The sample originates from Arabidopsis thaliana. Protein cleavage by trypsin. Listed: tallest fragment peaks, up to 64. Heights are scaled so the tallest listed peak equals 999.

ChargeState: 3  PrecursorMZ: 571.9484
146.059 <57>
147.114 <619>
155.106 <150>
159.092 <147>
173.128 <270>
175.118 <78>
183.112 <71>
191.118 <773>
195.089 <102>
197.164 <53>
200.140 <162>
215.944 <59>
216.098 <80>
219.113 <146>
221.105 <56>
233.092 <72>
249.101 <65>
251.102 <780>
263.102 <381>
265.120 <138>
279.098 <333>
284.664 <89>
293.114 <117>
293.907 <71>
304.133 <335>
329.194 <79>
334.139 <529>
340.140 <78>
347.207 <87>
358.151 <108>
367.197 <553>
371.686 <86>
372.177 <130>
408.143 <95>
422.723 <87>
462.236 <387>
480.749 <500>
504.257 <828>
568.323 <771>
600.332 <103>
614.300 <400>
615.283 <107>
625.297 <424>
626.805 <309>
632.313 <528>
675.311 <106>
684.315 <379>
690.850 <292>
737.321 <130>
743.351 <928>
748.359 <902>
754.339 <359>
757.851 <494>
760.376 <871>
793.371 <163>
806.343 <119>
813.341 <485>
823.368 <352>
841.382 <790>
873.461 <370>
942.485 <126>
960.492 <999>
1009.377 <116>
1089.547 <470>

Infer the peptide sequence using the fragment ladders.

Taking the precursor at m/z 571.9484 with its charge of 3+, we get a neutral mass of 1712.823 Da.

The y ladder begins at 19.018 (water plus a proton) and is read from the C-terminus:
y1 147.114: +128.096 = K
y3 367.197: +220.083 = possibly G + Y
y4 504.257: +137.060 = H
y5 632.313: +128.056 = Q
y6 760.376: +128.063 = Q
y7 873.461: +113.085 = L/I
y8 960.492: +87.031 = S
y9 1089.547: +129.055 = E
From the last y ion to the intact peptide (MH+): 624.28 = an unread stretch

Take a proton (1.007) as the start and read the b series from the N-terminus:
b2 200.140: +199.133 = possibly A + K
b3 347.207: +147.067 = F
b4 462.236: +115.029 = D
b5 625.297: +163.061 = Y
b6 754.339: +129.042 = E
b7 841.382: +87.043 = S

Together the steps give {199.133}FDYESLQQH{220.083}K, with each open stretch written as its mass. Mass does not tell L from I, so L stands for either.

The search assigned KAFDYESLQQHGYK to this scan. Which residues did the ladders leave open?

199.133 = KA (calculated 199.132)
220.083 = GY (calculated 220.085)
The whole peptide comes to 1712.816 Da, against 1712.823 measured.

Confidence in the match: very high
Fragment matches: 147.11 = y1; 183.11 = b2-NH3; 191.12 = internal-AF-CO; 195.09 = internal-HG; 200.14 = b2; 219.11 = internal-AF; 251.10 = internal-DY-CO; 263.10 = internal-FD; 265.12 = internal-YE-CO; 279.10 = internal-DY; 293.11 = internal-YE; 329.19 = b3-H2O; 334.14 = internal-AFD; 347.21 = b3; 358.15 = internal-HGY; 367.20 = y3; 372.18 = y6-NH3++; 408.14 = internal-DYE; 462.24 = b4; 480.75 = y8++; 504.26 = y4; 615.28 = y5-NH3; 625.30 = b5; 626.81 = y10++; 632.31 = y5; 675.31 = y11-H2O++; 684.32 = y11++; 737.32 = b6-NH3; 743.35 = y6-NH3; 754.34 = b6; 757.85 = y12++; 760.38 = y6; 793.37 = y13++; 823.37 = b7-H2O; 841.38 = b7; 873.46 = y7; 942.49 = y8-H2O; 960.49 = y8; 1089.55 = y9